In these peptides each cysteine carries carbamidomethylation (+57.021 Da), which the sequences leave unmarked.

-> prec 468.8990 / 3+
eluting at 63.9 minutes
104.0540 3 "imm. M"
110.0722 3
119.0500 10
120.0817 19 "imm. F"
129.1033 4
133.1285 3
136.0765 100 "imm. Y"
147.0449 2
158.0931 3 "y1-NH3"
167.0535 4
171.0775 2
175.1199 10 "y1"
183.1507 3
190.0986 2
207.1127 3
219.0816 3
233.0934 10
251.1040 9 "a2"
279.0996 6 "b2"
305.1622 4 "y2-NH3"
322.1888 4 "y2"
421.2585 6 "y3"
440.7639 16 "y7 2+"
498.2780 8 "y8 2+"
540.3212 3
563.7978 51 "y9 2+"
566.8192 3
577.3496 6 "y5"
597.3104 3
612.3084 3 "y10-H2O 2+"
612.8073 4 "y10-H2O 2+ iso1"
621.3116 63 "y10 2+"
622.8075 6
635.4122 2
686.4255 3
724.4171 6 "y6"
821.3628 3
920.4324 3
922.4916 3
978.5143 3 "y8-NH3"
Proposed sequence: YDMDRFGVVFR (confidence 99%)
Calculated monoisotopic mass: 1403.6656 Da
Error: +6.8 ppm
Intensity explained: 80%
Backbone bonds with an ion: 9 of 10
Source protein: NADH dehydrogenase [ubiquinone] iron-sulfur protein 7, mitochondrial (NDUFS7, O75251)
Location: 101-111
Species: Homo sapiens

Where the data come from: The origin of the sample is Homo sapiens. Sample conditions: extract: whole proteome; method: triplex SILAC (light/medium/heavy), basic reversed-phase fractionation, Q Exactive; silac mix: light DMSO, medium lenalidomide 1 uM, heavy lenalidomide 10 uM; fraction: 15. The digest was prepared with trypsin. Fragmented using HCD.